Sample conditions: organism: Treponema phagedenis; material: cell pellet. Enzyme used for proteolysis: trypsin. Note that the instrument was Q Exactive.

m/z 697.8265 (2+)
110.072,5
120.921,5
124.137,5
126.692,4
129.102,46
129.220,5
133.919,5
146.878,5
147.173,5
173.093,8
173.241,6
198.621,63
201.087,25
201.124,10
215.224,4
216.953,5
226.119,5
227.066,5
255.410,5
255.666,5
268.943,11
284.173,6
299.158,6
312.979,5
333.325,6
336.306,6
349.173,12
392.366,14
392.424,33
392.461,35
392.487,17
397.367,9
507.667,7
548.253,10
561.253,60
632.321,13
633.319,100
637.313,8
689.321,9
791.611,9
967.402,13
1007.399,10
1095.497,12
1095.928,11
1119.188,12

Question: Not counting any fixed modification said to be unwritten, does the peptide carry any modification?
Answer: No, none to report.

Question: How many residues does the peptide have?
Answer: 12 amino acid residues.

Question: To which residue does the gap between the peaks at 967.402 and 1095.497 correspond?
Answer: The distance between the peaks is 128.095, which fits the residue mass of lysine (K), 128.095.

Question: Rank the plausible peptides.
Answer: EAVKDYQPDSDK
Estimated confidence: 99%

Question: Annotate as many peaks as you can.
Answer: y1-H2O+ 129.102, a2+ 173.093, b2+ 201.087, y3+ 349.173, y9++ 548.253, y5+ 561.253, y8+ 967.402, y9+ 1095.497

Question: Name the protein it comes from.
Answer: DNA-binding protein HU (hup, A0A0B7H1W1, Treponema phagedenis), residues 92 to 103.